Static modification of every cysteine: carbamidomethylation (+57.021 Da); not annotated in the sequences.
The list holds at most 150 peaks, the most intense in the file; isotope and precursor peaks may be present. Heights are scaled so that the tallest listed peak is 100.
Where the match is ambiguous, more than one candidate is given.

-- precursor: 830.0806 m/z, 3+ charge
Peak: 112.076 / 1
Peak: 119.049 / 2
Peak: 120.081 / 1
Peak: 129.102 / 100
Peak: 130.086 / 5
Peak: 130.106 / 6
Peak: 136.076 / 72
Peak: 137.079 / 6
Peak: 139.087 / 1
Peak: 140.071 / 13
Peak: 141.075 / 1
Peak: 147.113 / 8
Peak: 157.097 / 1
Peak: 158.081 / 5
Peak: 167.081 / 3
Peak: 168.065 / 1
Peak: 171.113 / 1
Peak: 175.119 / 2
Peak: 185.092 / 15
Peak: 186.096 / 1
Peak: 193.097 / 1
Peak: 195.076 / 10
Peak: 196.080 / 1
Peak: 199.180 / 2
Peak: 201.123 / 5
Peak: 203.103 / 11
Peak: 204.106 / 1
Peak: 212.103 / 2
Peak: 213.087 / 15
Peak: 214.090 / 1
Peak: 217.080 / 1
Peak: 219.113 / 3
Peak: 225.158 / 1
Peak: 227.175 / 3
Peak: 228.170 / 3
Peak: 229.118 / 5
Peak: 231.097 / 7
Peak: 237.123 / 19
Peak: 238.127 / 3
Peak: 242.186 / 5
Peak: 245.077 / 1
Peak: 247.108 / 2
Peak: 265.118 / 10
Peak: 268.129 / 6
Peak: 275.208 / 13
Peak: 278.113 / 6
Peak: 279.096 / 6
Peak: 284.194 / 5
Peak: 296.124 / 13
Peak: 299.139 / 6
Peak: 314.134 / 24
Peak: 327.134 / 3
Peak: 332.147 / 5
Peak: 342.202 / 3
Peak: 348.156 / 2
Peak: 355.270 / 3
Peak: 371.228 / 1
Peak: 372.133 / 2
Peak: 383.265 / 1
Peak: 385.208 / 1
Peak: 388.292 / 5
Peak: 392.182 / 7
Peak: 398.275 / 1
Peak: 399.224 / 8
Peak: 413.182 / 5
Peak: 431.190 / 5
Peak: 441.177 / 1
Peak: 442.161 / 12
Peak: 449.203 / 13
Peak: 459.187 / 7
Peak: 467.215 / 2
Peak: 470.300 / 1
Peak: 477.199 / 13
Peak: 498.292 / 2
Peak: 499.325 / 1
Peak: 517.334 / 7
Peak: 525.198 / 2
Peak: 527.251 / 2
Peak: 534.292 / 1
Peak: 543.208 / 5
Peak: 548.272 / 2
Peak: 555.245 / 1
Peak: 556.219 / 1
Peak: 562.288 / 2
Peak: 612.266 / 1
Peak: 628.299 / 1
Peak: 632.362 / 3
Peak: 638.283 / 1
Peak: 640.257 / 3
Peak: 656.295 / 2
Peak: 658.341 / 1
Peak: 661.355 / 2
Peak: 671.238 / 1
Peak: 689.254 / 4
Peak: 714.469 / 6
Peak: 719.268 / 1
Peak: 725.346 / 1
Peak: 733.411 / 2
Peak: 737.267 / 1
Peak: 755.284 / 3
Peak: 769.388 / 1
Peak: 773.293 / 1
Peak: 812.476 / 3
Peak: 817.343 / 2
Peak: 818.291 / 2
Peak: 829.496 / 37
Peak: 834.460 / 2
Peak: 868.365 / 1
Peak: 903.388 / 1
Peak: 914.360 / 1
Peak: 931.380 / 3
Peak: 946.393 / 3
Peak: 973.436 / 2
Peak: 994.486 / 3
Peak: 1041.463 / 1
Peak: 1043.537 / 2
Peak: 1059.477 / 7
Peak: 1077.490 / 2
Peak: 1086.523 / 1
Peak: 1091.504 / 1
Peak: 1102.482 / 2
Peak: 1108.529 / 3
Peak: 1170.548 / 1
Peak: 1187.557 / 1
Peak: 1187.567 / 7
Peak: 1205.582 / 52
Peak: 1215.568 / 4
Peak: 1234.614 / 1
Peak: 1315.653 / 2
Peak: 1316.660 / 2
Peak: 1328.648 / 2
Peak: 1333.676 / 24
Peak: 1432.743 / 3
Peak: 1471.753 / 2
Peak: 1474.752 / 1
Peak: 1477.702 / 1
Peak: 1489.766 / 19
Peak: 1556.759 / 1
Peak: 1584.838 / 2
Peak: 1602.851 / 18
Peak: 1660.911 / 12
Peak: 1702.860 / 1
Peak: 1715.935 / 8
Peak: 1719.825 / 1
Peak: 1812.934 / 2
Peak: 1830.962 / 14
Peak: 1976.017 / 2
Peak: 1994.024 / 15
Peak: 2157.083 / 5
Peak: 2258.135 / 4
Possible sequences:
* ETTYYDILGVKPNCTTDELKK (confidence 0.99)
Mods: only the fixed ones | Elemental formula: C109H174N26O38S | Error: -0.1 ppm | Intensity explained: 71% | Bonds covered: 19 of 20 | Residues the ladder does not order: E1-T2
Peak annotations: 129.102: y1-H2O+, 130.086: y1-NH3+, 130.106: y1-H2O+ isotope, 136.076: immonium Y, 137.079: immonium Y isotope, 147.113: y1+, 157.097: int. GV, 171.113: int. LG, 199.180: int. IL-CO, 201.123: int. DI-CO, 203.103: a2+, 204.106: a2+ isotope, 212.103: int. PN, 213.087: b2-H2O+, 214.090: b2-H2O+ isotope, 217.080: int. TD, 227.175: int. IL, 228.170: int. VK, 229.118: int. DI, 231.097: b2+, 237.123: int. TY-CO, 238.127: int. TY-CO isotope, 242.186: int. LK, 245.077: int. DE, 247.108: int. TY-H2O, 265.118: int. TY, 275.208: y2+, 279.096: int. YD, 284.194: int. ILG, 299.139: int. YY-CO, 314.134: b3-H2O+, 327.134: int. YY, 332.147: b3+, 342.202: int. DIL, 371.228: int. ELK, 372.133: int. PNC, 383.265: int. ILGV, 388.292: y3+, 392.182: int. YDI, 398.275: int. LGVK, 399.224: int. DILG, 442.161: int. YYD, 477.199: b4-H2O+, 499.325: y4-H2O+, 517.334: y4+, 543.208: int. TYYD, 555.245: int. YYDI, 632.362: y5+, 640.257: b5-H2O+, 658.341: y11-H2O++, 689.254: int. PNCTTD, 733.411: y6+, 755.284: b6-H2O+, 773.293: b6+, 834.460: y7+, 868.365: b7-H2O+, 994.486: y8+, 1091.504: y9-NH3+, 1108.529: y9+, 1187.567: y10-H2O+, 1205.582: y10+, 1333.676: y11+, 1432.743: y12+, 1471.753: y13-H2O+, 1489.766: y13+, 1584.838: y14-H2O+, 1602.851: y14+, 1715.935: y15+, 1830.962: y16+, 1976.017: y17-H2O+, 1994.024: y17+, 2157.083: y18+, 2258.135: y19+

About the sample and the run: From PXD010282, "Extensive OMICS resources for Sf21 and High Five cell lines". Species listed for the study: Spodoptera frugiperda and Trichoplusia ni. The sample: strain: Sf21; material: cells; extract: tryptic peptides, high pH reversed-phase prefractionated; method: MaxQuant Andromeda peak list, HCD FTMS. The digestion used trypsin. Fragments with a clear isotope pattern were recalculated as singly charged ions.